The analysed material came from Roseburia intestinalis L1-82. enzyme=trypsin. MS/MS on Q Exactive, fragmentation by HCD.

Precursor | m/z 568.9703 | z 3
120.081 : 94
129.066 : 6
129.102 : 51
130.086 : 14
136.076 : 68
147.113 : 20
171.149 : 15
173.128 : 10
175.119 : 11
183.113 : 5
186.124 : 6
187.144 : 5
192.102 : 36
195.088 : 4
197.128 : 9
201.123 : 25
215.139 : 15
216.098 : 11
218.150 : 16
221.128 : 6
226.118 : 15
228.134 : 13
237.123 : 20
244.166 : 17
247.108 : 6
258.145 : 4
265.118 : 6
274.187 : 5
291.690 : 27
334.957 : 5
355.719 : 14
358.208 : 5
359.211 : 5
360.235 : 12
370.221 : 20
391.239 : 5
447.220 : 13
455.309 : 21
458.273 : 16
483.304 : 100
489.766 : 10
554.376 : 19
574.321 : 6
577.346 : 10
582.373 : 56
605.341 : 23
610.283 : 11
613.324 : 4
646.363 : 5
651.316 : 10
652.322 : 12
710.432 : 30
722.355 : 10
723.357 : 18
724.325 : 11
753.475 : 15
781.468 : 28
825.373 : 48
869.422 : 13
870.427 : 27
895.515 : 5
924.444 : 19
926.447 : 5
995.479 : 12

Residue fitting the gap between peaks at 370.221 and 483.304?
The gap amounts to 113.083; the matching residue is leucine or isoleucine (L/I) at residue mass 113.084.

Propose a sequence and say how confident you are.
RAAAIVQAVTNYNDAK
How sure: fairly high

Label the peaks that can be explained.
147.113 y1
218.150 y2
447.220 y4
610.283 y5
724.325 y6
825.373 y7
924.444 y8
995.479 y9
370.221 b4
483.304 b5
582.373 b6
291.690 b6++
710.432 b7
355.719 b7++
781.468 b8
391.239 b8++
129.102 y1-H2O
130.086 y1-NH3
201.123 y2-NH3
455.309 a5
554.376 a6
753.475 a8
216.098 int(TN)
228.134 int(VQ)
136.076 immonium Y

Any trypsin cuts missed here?
1: after R1.